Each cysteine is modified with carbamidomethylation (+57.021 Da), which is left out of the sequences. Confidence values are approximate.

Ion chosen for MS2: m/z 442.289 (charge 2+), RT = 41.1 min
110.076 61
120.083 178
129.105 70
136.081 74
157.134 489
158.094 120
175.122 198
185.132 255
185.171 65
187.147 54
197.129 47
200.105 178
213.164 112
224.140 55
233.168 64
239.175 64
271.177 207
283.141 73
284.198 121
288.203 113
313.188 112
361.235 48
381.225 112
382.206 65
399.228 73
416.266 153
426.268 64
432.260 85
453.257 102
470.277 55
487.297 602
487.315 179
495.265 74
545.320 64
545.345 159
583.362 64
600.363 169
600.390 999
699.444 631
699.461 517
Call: ALVLAQIR
Reliability: near certain
Calculated monoisotopic mass: 882.5651 Da
Share of listed intensity explained: 63%
Bond coverage: 6 of 7
Source protein: Elongator complex protein 1 (Elp1, Q7TT37)
Position in protein: 724-731
Species: Mus musculus
Observed mass: 882.563 Da
Assigned peaks: 157.13 (a2) | 158.09 (y1-NH3) | 175.12 (y1) | 185.13 (b2) | 200.11 (internal AQ) | 271.18 (y2-NH3) | 284.20 (b3) | 288.20 (y2) | 313.19 (internal LAQ) | 399.23 (y3-NH3) | 416.27 (y3) | 470.28 (y4-NH3) | 487.30 (y4) | 583.36 (y5-NH3) | 600.39 (y5) | 699.44 (y6)

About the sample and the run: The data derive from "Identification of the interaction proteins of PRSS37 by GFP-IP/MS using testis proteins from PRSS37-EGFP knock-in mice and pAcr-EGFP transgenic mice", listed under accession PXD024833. The sample originates from Mus musculus. Sample details: material: testis; genotype: PRSS37-EGFP knock-in heterozygous; extract: anti-GFP immunoprecipitation. Proteins were subjected to digestion with trypsin. Instrument used: TripleTOF 5600.